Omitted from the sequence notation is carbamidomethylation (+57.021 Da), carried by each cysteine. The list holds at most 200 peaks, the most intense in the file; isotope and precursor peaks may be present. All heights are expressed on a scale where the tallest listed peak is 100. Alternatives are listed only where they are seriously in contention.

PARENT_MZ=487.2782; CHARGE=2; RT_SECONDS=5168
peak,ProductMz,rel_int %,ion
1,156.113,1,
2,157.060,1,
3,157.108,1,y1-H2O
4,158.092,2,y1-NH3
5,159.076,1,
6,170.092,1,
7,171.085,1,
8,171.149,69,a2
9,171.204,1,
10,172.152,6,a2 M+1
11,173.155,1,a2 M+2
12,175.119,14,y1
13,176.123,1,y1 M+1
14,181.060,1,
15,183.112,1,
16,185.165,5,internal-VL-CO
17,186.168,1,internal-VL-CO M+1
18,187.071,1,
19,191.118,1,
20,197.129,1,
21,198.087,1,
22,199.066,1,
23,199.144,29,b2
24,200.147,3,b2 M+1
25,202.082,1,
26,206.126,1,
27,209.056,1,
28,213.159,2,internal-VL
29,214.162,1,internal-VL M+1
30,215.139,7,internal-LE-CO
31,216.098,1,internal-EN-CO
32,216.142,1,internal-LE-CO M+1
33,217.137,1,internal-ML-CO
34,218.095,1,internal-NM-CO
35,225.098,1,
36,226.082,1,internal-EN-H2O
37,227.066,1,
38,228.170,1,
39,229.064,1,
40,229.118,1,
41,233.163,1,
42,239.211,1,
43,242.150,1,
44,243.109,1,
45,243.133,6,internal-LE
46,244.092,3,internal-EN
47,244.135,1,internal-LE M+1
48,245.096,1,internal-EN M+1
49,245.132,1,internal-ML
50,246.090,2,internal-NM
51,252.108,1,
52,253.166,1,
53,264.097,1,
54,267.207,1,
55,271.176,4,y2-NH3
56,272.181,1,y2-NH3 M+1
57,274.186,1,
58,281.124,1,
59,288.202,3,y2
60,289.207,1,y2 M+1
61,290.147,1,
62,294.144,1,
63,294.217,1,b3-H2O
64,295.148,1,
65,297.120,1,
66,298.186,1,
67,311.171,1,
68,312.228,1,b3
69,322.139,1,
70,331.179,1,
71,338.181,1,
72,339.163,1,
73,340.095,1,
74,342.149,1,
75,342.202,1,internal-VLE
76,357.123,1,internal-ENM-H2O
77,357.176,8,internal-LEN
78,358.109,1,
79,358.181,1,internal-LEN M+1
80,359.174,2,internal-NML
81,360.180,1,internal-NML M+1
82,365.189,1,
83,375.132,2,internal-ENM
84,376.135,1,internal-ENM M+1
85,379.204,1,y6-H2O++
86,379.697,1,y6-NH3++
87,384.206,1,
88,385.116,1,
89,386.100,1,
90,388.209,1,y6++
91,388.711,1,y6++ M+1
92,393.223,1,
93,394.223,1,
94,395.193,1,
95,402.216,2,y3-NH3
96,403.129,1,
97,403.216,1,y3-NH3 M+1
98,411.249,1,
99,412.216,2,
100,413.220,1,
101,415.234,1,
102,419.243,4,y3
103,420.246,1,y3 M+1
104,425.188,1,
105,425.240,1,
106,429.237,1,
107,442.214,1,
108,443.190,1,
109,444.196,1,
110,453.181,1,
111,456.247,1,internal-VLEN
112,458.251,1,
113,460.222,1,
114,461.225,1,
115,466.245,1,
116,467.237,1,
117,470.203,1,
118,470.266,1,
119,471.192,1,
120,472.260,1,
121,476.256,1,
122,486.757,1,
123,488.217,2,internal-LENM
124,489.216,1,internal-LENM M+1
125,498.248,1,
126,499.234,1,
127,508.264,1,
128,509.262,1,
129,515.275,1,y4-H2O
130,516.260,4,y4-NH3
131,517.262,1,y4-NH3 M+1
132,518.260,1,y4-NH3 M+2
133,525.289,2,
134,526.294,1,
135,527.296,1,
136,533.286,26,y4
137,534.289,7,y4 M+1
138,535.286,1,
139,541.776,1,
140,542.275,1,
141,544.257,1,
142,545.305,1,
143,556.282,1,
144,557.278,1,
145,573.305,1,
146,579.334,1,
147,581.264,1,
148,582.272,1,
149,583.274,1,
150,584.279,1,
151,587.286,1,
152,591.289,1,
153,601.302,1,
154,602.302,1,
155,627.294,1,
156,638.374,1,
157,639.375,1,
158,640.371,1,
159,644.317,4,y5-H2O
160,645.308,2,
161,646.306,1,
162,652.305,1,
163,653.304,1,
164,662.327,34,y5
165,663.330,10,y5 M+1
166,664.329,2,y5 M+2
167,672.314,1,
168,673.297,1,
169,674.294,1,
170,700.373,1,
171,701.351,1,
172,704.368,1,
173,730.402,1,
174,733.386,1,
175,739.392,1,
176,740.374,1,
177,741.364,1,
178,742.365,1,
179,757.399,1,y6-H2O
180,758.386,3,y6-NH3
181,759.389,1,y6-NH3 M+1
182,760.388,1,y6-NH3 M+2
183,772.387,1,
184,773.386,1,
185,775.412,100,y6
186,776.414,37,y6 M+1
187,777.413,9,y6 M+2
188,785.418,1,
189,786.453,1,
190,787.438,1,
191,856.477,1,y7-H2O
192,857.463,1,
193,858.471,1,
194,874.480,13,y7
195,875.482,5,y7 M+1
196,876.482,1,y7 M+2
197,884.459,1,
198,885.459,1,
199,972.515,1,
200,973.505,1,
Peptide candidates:
1. VVLENMLR (99%)
Mods: none | Precursor mass error: -0.8 ppm | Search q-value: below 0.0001 | From protein: Aconitate hydratase (acnA, Q5LR20) | Position in protein: 48-55 | Species: Ruegeria pomeroyi | Measured neutral mass: 972.542 Da

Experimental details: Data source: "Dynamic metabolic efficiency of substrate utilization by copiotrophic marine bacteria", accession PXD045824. The study covers Alteromonas macleodii and Ruegeria pomeroyi DSS-3. Recorded for this sample: strain: DSS-3; material: cells; medium: acetate. Proteins were digested with trypsin. The mass spectrometer was Orbitrap Fusion.